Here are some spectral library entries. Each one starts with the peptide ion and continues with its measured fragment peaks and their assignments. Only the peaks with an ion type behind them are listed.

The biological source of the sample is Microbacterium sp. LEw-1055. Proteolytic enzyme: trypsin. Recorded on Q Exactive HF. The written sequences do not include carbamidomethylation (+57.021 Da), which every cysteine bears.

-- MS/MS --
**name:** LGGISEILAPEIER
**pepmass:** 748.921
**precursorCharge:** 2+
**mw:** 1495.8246
M/Z;Relative intensity;ion
143.1184;507;a2
171.1122;442;b2
175.1188;604;y1
200.1388;113;a3
201.1218;75;int(IS)
217.0814;126;int(SE)
228.1343;859;b3
312.1552;121;int(ISE-18)
330.1657;139;int(ISE)
417.2451;125;y3
539.2838;111;b6-18
626.3085;103;y5-17
643.3401;763;y5
714.3820;762;y6
827.4633;1000;y7
940.5459;520;y8
1156.6176;848;y10
Conf.: 99%